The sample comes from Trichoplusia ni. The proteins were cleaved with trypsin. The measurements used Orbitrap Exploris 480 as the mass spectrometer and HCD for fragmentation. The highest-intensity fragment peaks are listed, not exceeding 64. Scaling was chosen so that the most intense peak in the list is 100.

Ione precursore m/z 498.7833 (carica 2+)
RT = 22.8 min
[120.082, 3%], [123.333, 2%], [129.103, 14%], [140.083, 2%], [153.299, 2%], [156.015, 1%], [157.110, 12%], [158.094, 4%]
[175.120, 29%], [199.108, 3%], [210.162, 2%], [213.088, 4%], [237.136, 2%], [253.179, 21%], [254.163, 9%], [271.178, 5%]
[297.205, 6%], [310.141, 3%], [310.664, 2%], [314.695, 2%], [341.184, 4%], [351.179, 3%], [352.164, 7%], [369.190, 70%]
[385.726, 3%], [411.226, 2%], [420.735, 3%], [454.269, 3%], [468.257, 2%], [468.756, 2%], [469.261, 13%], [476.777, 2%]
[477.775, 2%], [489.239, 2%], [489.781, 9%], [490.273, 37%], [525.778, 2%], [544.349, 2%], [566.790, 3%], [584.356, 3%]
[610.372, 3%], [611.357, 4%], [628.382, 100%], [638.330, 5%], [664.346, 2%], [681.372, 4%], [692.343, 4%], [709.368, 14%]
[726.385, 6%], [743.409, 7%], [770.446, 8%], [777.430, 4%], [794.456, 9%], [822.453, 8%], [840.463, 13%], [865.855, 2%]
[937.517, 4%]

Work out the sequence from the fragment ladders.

From precursor m/z 498.7833 and charge 2+, the neutral mass comes to 995.552 Da.

y ladder, starting at 19.018 for water plus a proton, read from the C-terminus:
y1 175.120: +156.102 = R
y 628.382: +453.262 = an unresolved gap
y 743.409: +115.027 = D
y 840.463: +97.054 = P
Remainder from the last y ion to MH+: 156.10 = R

b-ion ladder, read starting at the N-terminus, from a single proton (1.007):
b2 254.163: +253.156 = a mass that would fit P + R
b3 369.190: +115.027 = D
b 638.330: +269.140 = an unresolved gap
b 709.368: +71.038 = A
b 822.453: +113.085 = L/I
Between the last b ion and the whole peptide (MH+ - H2O): 156.10 = R

These steps get as far as RPD[269.140]ALR, leaving the gaps open. L stands for leucine or isoleucine, which have the same mass.

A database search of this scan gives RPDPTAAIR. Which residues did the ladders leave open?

- PTA: calculated 269.138, observed 269.140
Peptide mass: 995.551 Da (calculated).

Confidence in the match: near certain
Annotated peaks: y1-H2O+ at 157.11; y1-NH3+ at 158.09; y1+ at 175.12; internal PT at 199.11; internal PD at 213.09; b2-NH3+ at 237.14; b2+ at 254.16; y2-NH3+ at 271.18; internal PDP at 310.14; b6-H2O++ at 310.66; y6++ at 314.70; internal PTAA at 341.18; b3-H2O+ at 351.18; b3-NH3+ at 352.16; b3+ at 369.19; y8++ at 420.74; internal PTAAI at 454.27; precursor-H2O++ at 489.78; precursor-NH3++ at 490.27; y6-H2O+ at 610.37; y6-NH3+ at 611.36; y6+ at 628.38; b6+ at 638.33; a7+ at 681.37; b7-NH3+ at 692.34; b7+ at 709.37; y7-NH3+ at 726.39; y7+ at 743.41; a8+ at 794.46; b8+ at 822.45; y8+ at 840.46